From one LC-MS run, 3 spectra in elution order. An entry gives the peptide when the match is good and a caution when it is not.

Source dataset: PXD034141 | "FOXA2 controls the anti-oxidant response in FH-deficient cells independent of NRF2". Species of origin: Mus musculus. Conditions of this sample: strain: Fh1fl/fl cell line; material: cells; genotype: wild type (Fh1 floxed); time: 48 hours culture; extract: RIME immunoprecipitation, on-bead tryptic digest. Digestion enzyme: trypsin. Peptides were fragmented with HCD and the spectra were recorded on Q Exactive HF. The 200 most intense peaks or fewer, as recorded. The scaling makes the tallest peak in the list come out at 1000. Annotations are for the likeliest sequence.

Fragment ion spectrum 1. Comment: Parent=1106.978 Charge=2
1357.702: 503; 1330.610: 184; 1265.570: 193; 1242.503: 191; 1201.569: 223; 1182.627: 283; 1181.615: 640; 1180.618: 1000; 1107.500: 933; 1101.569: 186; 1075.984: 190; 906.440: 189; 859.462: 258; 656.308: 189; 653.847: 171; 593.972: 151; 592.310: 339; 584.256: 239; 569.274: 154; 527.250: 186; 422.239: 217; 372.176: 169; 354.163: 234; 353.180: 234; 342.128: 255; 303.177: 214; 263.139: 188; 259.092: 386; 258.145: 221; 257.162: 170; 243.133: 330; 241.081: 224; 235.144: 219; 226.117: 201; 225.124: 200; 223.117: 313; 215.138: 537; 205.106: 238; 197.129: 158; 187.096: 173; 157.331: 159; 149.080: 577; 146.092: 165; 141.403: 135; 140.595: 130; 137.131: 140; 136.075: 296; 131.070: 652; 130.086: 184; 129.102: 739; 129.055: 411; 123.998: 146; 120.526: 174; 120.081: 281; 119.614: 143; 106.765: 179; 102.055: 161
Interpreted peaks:
m/z 102.055: a1
m/z 120.081: immonium F
m/z 129.102: y1-H2O
m/z 130.086: y1-NH3
m/z 215.138: a2
m/z 225.124: b2-H2O
m/z 243.133: b2
m/z 257.162: y2-H2O
m/z 258.145: y2-NH3
m/z 354.163: b3-H2O
m/z 372.176: b3
m/z 422.239: y3
m/z 569.274: y4
m/z 584.256: b5-H2O
m/z 592.310: y5-CH4SO
m/z 656.308: y5
m/z 906.440: y7-CH4SO
m/z 1201.569: y10-CH4SO
m/z 1242.503: b11
m/z 1265.570: y10
m/z 1330.610: y11-CH4SO
Possible sequences:
1) ELEETSEETGHWQSM(ox)FQK via the M+1 peak (prob. 90%)
Theoretical neutral mass: 2210.9426 Da
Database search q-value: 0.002
Residues the ladder does not order: E1-L2, E4-E8, T9-H11, W12-Q13, F16-K18

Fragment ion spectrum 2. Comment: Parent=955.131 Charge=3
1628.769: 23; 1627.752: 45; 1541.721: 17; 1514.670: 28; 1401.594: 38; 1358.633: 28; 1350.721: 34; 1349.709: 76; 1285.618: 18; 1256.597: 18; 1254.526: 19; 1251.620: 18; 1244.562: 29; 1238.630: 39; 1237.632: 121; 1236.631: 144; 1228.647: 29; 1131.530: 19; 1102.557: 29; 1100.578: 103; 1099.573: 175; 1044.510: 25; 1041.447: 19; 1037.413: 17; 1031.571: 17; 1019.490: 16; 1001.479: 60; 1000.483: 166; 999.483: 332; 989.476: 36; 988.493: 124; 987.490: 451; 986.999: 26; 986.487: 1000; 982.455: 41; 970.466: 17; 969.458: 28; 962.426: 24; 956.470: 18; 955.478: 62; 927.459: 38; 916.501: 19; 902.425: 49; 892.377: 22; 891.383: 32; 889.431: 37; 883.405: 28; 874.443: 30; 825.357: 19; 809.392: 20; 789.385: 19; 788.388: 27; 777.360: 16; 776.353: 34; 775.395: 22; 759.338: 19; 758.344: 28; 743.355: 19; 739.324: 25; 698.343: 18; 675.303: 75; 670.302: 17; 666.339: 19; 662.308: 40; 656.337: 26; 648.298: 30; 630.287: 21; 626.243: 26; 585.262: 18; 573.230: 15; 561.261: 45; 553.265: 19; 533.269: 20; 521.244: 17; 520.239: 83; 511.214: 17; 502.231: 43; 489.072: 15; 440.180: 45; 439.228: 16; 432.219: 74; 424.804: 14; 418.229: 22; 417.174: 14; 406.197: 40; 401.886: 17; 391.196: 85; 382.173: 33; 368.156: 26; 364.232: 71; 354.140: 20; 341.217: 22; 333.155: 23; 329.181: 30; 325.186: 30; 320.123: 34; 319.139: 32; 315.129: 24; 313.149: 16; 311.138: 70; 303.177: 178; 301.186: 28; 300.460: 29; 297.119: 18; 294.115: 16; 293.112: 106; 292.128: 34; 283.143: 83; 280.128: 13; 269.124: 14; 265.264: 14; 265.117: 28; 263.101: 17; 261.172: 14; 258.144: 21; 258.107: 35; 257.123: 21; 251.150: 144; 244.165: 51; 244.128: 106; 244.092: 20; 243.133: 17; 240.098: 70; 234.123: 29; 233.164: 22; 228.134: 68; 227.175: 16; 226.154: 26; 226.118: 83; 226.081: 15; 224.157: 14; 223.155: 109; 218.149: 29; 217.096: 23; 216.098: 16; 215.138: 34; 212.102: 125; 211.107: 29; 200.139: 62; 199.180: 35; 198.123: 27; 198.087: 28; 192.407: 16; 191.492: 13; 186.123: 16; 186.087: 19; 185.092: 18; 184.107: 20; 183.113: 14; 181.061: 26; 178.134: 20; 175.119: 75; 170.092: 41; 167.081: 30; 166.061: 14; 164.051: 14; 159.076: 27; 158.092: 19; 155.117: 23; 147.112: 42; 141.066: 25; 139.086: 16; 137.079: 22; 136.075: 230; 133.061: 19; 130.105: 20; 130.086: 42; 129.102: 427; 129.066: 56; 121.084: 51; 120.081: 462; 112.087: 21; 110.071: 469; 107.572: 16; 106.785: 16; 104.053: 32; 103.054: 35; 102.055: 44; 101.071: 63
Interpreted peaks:
m/z 101.071: immonium Q
m/z 102.055: immonium E
m/z 110.071: immonium H
m/z 112.087: immonium R-NH3
m/z 120.081: immonium F
m/z 121.084: immonium F M+1
m/z 136.075: immonium Y
m/z 137.079: immonium Y M+1
m/z 158.092: y1-NH3
m/z 175.119: y1
m/z 184.107: internal PN-CO
m/z 199.180: internal IL-CO
m/z 200.139: internal NL-CO
m/z 212.102: internal PN
m/z 215.138: internal LT
m/z 216.098: internal QN(deam)-CO
m/z 223.155: internal LH-CO
m/z 224.157: internal LH-CO M+1
m/z 227.175: internal IL
m/z 228.134: internal NL
m/z 240.098: internal EQ-H2O
m/z 243.133: internal EI
m/z 244.092: internal QN(deam)
m/z 244.128: internal N(deam)K
m/z 251.150: internal LH
m/z 257.123: internal QQ
m/z 258.107: internal EQ
m/z 258.144: internal KE
m/z 263.101: b2
m/z 265.117: internal YE-CO
m/z 283.143: internal FY-CO
m/z 293.112: internal YE
m/z 294.115: internal YE M+1
m/z 303.177: y2
m/z 311.138: internal FY
m/z 315.129: internal QN(deam)A
m/z 325.186: internal LPN
m/z 329.181: internal NLT
m/z 364.232: internal ILH
m/z 382.173: internal AFY
m/z 391.196: b3
m/z 406.197: internal YEI
m/z 432.219: y3
m/z 440.180: internal FYE
m/z 502.231: b4-H2O
m/z 511.214: internal AFYE
m/z 520.239: b4
m/z 521.244: b4 M+1
m/z 553.265: internal FYEI
m/z 561.261: y4
m/z 630.287: b5-H2O
m/z 648.298: b5
m/z 662.308: y5
m/z 758.344: b6-H2O
m/z 775.395: y6
m/z 776.353: b6
m/z 777.360: b6 M+1
m/z 889.431: y7
m/z 891.383: b7
m/z 962.426: b8
m/z 969.458: y8-NH3
m/z 970.466: y8-NH3 M+1
m/z 986.487: y8
m/z 987.490: y8 M+1
m/z 988.493: y8 M+2
m/z 1044.510: y17²⁺
m/z 1099.573: y9
m/z 1100.578: y9 M+1
m/z 1236.631: y10
m/z 1237.632: y10 M+1
m/z 1238.630: y10 M+2
m/z 1254.526: b10-H2O
m/z 1349.709: y11
m/z 1350.721: y11 M+1
m/z 1401.594: b11
m/z 1514.670: b12
m/z 1627.752: b13
m/z 1628.769: b13 M+1
Possible sequences:
1) FN(deam)KEQQN(deam)AFYEILHLPNLTEEQR (prob. 95%)
Theoretical neutral mass: 2862.3824 Da
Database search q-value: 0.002
Residues the ladder does not order: F1-N2, F9-E11

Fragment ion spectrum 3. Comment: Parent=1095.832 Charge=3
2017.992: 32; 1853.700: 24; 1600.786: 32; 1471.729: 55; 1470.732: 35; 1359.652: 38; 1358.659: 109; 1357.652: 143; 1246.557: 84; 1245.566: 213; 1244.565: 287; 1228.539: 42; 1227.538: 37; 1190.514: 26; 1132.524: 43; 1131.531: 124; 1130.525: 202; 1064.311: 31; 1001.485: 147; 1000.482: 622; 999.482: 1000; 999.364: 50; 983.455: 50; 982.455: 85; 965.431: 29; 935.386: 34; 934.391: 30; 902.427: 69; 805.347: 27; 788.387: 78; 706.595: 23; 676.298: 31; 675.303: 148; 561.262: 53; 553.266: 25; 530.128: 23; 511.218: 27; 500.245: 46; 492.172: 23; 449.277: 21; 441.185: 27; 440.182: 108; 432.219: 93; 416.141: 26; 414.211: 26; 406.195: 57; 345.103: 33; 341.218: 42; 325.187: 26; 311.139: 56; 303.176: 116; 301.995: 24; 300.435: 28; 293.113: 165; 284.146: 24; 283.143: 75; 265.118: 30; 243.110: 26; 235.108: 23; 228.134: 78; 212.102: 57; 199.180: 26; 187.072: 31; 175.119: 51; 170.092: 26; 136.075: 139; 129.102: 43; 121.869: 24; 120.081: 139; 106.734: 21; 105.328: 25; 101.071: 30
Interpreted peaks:
m/z 101.071: immonium Q
m/z 120.081: immonium F
m/z 136.075: immonium Y
m/z 175.119: y1
m/z 187.072: b2
m/z 212.102: internal PN
m/z 228.134: internal LN
m/z 243.110: internal QN
m/z 265.118: internal YE-CO
m/z 283.143: internal FY-CO
m/z 284.146: internal FY-CO M+1
m/z 293.113: internal YE
m/z 303.176: y2
m/z 311.139: internal FY
m/z 325.187: internal PNL
m/z 341.218: internal ILN
m/z 345.103: internal DN(deam)N
m/z 406.195: internal YEI
m/z 414.211: y3-H2O
m/z 416.141: b4
m/z 432.219: y3
m/z 440.182: internal FYE
m/z 441.185: internal FYE M+1
m/z 492.172: internal DN(deam)NF
m/z 500.245: y8²⁺
m/z 511.218: internal AFYE
m/z 553.266: internal FYEI
m/z 561.262: y4
m/z 675.303: y5
m/z 788.387: y6
m/z 805.347: b7
m/z 902.427: y7
m/z 934.391: b8
m/z 935.386: b8 M+1
m/z 982.455: y8-NH3
m/z 983.455: y8-NH3 M+1
m/z 999.482: y8
m/z 1000.482: y8 M+1
m/z 1001.485: y8 M+2
m/z 1130.525: y9
m/z 1131.531: y9 M+1
m/z 1132.524: y9 M+2
m/z 1190.514: b10
m/z 1227.538: y10-NH3
m/z 1228.539: y10-NH3 M+1
m/z 1244.565: y10
m/z 1245.566: y10 M+1
m/z 1357.652: y11
m/z 1358.659: y11 M+1
m/z 1359.652: y11 M+2
m/z 1470.732: y12
m/z 1471.729: y12 M+1
Possible sequences:
1) ADN(deam)NFNKEQQNAFYEILNMPNLNEEQR via the M+1 peak (prob. 50%)
2) ADNN(deam)FNKEQQN(deam)AFYEILNMPNLNEEQR (prob. 20%)
3) ADN(deam)NFNKEQQN(deam)AFYEILNMPNLNEEQR (prob. 15%)